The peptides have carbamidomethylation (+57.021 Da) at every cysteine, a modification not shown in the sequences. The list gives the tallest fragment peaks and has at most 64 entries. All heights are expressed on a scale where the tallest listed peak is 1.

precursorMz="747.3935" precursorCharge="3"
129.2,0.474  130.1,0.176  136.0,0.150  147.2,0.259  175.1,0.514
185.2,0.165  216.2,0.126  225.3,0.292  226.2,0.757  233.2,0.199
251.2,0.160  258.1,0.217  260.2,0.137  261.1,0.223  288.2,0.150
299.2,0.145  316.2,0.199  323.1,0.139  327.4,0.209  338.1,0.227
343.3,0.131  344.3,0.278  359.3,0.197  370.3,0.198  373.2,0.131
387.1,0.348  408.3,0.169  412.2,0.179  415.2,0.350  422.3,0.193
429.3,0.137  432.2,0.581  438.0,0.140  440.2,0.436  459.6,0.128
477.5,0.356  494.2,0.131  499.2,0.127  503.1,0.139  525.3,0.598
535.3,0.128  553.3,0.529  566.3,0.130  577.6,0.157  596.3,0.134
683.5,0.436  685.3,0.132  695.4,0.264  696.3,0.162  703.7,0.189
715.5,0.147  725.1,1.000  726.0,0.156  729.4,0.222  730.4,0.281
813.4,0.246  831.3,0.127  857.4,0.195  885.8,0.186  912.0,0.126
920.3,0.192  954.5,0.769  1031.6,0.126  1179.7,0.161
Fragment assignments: 147.2 -> y_1 +K | 260.2 -> y_2 +I | 359.3 -> y_3 +V | 857.4 -> y_8 | 429.3 -> y_8(2+) | 954.5 -> y_9 +P | 1179.7 -> y_11 +PK | 216.2 -> b_2 +SQ | 440.2 -> b_4 +SH | 553.3 -> b_5 +L | 813.4 -> b_7 +PY | 129.2 -> y_1-18 | 535.3 -> b_5-18 | 683.5 -> b_12-18(2+) | 525.3 -> a_5 or y_14-18(3+) | 136.0 -> Imm-Y
ID: SQSHLPYFTPKPPQDSAVIK
Confidence: firm
Other possibilities: -
Modified residues: none
Elemental formula: C103H158N26O30
Precursor error: -2.3 ppm
Intensity explained: 31%
Backbone bonds with an ion: 10 of 19
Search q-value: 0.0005
Order not shown by the fragments: S1-Q2, S3-H4, P6-Y7, F8-T9, P10-K11, P13-A17

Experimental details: Sample from Homo sapiens. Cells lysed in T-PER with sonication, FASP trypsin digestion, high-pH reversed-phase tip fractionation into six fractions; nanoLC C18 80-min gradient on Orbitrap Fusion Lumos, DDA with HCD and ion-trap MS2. Experimental condition: run type: fraction series; strain: HCCLM3; material: cultured cells; health: hepatocellular carcinoma; medium: DMEM with 10% fetal bovine serum; extract: whole-cell lysate tryptic peptides, high-pH reversed-phase fractionated; fraction: 5. Protease: trypsin. Method used for fragmentation: HCD. The fragment scans are low resolution (about ±0.5 m/z).